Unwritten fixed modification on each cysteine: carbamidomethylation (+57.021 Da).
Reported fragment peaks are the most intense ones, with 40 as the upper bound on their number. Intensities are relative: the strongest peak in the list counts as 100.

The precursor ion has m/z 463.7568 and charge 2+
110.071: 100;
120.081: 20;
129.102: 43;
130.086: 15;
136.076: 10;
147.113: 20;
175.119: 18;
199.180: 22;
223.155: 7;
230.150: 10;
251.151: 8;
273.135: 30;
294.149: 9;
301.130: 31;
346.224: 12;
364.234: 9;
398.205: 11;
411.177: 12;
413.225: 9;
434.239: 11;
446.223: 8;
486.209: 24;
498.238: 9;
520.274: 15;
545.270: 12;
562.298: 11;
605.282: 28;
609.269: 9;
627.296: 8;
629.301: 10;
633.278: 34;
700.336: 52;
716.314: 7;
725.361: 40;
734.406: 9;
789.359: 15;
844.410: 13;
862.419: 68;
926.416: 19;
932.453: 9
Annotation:
y1	175.119
y3	413.225
y5	629.301
y6	700.336
y7-H2O^2	398.205
a2	199.180
Imm-H	110.071
Potential peptides:
1. LIATDTHR: 0.95
Elemental formula: C39H67N13O13
Calculated monoisotopic mass: 925.4981 Da
Explained intensity: 28%
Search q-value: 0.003
Residues whose order the peaks leave open: T4-D5, T6-H7
Likely co-fragmented peptide: HYQGFM[+15.9949]K (2+), giving y1 147.113, y2 294.149, b2 301.130, b4 486.209, y4 498.238, b5 633.278, y6 789.359

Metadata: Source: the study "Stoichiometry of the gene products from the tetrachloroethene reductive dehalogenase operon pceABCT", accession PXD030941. Cleaved with trypsin. These spectra were measured on Orbitrap Exploris 480.